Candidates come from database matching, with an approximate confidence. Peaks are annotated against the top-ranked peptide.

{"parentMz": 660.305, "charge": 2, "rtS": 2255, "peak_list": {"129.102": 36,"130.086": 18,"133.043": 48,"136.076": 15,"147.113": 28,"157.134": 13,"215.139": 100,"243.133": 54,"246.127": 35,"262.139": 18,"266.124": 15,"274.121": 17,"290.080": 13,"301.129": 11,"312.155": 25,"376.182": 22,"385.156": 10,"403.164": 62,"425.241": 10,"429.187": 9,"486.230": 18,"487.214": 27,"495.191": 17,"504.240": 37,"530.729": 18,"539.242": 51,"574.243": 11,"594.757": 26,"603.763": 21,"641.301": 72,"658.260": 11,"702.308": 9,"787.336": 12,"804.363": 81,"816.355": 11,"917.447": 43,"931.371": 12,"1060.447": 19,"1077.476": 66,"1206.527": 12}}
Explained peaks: y1 +K (147.113); y2 +D (262.139); y3 +N (376.182); y4 +Q (504.240); y5 +H (641.301); y6 +Y (804.363); y7 +L (917.447); y8 +C(+57.02) (1077.476); y8^2+ (539.242); y9 +E (1206.527); y9^2+ (603.763); b2 +LE (243.133); b3 +C(+57.02) (403.164); y1-H2O (129.102); y1-NH3 (130.086); y4-H2O (486.230); y4-NH3 (487.214); y6-NH3 (787.336); y8-NH3 (1060.447); y8-NH3^2+ (530.729); y9-H2O^2+ (594.757); b3-H2O (385.156); a2 (215.139); internal C(+57.02)L-CO (246.127); internal HQ (266.124); internal C(+57.02)L (274.121); internal EC(+57.02) (290.080); internal YH (301.129); internal YHQ (429.187); internal HQND (495.191); internal C(+57.02)LYH (574.243); C(cam) immonium (133.043); Y immonium (136.076)
Candidates, best first:
  LEC(+57.02)LYHQNDK [0.99]
Formula: C56H86N16O19S; Theoretical neutral mass: 1318.5976 Da; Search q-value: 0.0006; Source protein: Histone acetyltransferase KAT6A (KAT6A, Q92794); Location: 700-709; Protein's organism: Homo sapiens; Measured neutral mass: 1318.595 Da; Cleavage: one end was not made by the enzyme; Residues whose order the peaks leave open: none

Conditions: Sample species: Homo sapiens. The sample was digested using trypsin. Acquisition: HCD on Orbitrap Exploris 480.